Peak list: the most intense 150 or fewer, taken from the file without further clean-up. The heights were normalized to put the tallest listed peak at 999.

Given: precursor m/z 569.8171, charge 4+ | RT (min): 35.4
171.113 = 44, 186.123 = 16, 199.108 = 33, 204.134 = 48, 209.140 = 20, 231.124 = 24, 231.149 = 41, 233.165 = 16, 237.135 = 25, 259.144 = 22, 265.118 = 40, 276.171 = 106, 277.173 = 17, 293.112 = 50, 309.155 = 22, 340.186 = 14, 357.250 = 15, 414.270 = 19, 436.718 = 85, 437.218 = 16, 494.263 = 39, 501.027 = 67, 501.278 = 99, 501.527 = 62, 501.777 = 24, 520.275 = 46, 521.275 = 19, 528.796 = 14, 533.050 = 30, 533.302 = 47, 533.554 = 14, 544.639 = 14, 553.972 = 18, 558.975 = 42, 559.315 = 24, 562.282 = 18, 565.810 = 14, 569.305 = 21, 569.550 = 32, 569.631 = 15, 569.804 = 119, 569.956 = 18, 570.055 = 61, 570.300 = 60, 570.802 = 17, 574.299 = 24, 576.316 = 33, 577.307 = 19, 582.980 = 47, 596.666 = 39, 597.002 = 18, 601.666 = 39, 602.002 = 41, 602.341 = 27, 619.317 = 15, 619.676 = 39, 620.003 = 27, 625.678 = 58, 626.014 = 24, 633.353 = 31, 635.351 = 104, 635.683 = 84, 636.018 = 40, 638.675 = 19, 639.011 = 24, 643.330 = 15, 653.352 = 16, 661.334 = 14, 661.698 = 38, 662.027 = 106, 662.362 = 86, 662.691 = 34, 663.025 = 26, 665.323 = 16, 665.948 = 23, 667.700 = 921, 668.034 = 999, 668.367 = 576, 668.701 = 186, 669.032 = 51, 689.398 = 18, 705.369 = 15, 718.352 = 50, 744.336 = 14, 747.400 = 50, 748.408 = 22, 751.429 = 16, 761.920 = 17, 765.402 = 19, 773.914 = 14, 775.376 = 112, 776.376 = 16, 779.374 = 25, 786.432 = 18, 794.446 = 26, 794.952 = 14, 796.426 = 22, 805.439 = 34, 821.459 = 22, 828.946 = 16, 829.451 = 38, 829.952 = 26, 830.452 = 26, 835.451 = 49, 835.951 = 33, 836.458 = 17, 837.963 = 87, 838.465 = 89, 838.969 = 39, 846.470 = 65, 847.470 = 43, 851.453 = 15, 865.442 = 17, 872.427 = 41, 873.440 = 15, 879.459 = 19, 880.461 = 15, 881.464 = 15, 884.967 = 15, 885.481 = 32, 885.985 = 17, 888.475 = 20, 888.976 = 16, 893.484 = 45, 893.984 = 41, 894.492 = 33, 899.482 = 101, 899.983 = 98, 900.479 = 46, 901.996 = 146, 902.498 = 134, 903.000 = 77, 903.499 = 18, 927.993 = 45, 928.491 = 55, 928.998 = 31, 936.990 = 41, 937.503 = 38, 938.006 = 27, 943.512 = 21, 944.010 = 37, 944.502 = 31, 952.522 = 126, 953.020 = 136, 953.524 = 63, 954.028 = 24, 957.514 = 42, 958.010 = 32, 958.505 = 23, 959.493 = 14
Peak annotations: 204.134 -> y2+, 565.810 -> y12++, 794.446 -> y16++, 837.963 -> y17++, 558.975 -> y17+++, 901.996 -> y18++, 601.666 -> y18+++, 952.522 -> y19++, 635.351 -> y19+++, 667.700 -> y20+++, 501.027 -> y20++++, 533.050 -> y21++++, 276.171 -> b2+, 186.123 -> y2-H2O+, 528.796 -> y11-NH3++, 829.451 -> y17-NH3++, 893.484 -> y18-NH3++, 943.512 -> y19-H2O++, 944.010 -> y19-NH3++, 259.144 -> b2-NH3+, 828.946 -> b16-NH3++, 171.113 -> int. PT-CO, 199.108 -> int. PT, 277.173 -> b2+ isotope, 501.278 -> y20++++ isotope, 501.527 -> y20++++ 2nd isotope, 501.777 -> y20++++ 3rd isotope, 533.302 -> y21++++ isotope, 533.554 -> y21++++ 2nd isotope, 602.002 -> y18+++ isotope, 602.341 -> y18+++ 2nd isotope, 635.683 -> y19+++ isotope, 636.018 -> y19+++ 2nd isotope, 668.034 -> y20+++ isotope, 668.367 -> y20+++ 2nd isotope, 668.701 -> y20+++ 3rd isotope, 794.952 -> y16++ isotope, 829.952 -> y17-NH3++ isotope, 830.452 -> y17-NH3++ 2nd isotope, 838.465 -> y17++ isotope, 838.969 -> y17++ 2nd isotope, 893.984 -> y18-NH3++ isotope, 894.492 -> y18-NH3++ 2nd isotope, 902.498 -> y18++ isotope, 903.000 -> y18++ 2nd isotope, 903.499 -> y18++ 3rd isotope, 953.020 -> y19++ isotope, 953.524 -> y19++ 2nd isotope, 954.028 -> y19++ 3rd isotope
Call: FKPTQSSLTRGGSGRISALQGK
Conf.: 0.90
Elemental formula: C97H166N32O31
Theoretical neutral mass: 2275.2397 Da
Precursor error: -0.2 ppm
Organism: Homo sapiens

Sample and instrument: Sample source (organism): Homo sapiens. Experimental condition: strain: U2OS; treatment: untreated; time: 0 h; extract: His10-SUMO-2 conjugate purification (denaturing). enzyme=trypsin. Peptide fragmentation: HCD.